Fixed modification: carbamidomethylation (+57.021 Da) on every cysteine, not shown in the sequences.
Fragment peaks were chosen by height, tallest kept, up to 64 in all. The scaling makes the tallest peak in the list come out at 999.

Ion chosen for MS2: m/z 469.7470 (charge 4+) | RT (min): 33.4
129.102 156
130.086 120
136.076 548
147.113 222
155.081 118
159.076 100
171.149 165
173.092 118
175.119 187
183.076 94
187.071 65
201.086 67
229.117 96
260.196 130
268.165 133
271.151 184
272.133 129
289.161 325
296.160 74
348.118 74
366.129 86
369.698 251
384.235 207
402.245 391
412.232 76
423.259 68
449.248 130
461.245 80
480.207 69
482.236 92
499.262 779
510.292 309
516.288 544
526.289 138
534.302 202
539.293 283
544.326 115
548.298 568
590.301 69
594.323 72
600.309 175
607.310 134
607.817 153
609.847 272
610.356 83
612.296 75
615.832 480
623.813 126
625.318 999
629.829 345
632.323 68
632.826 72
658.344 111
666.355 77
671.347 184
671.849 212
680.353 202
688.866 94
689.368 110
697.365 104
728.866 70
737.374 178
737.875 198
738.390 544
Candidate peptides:
- RNLDIERPTYTNLNR picked at isotope +1	85%
Modified residues: none; Monoisotopic mass: 1873.9759 Da; Explained intensity: 52%; Measured neutral mass: 1874.959 Da (M+1 peak); Order not fixed by the main ion series: R1-N2, E6-R7, P8-T9
Ions assigned: {"136.076": "imm Y", "175.119": "y(1)", "229.117": "internal-LD", "271.151": "b(2)", "272.133": "y(2)-NH3", "289.161": "y(2)", "384.235": "b(3)", "402.245": "y(3)", "449.248": "b(7)^2", "480.207": "internal-TYTN", "482.236": "b(4)-NH3", "499.262": "b(4)", "516.288": "y(4)", "539.293": "b(9)-H2O^2", "548.298": "b(9)^2", "600.309": "y(5)-NH3", "623.813": "y(10)-NH3^2", "629.829": "b(10)^2", "632.323": "y(10)^2", "632.826": "y(10)^2 13C", "671.347": "b(11)-H2O^2", "671.849": "b(11)-H2O^2 13C", "680.353": "b(11)^2", "688.866": "y(11)^2", "689.368": "y(11)^2 13C", "728.866": "b(12)-NH3^2", "737.374": "b(12)^2", "737.875": "b(12)^2 13C"}

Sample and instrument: Sample origin: Homo sapiens. The proteins were cleaved with trypsin. MS2 fragmentation method: HCD.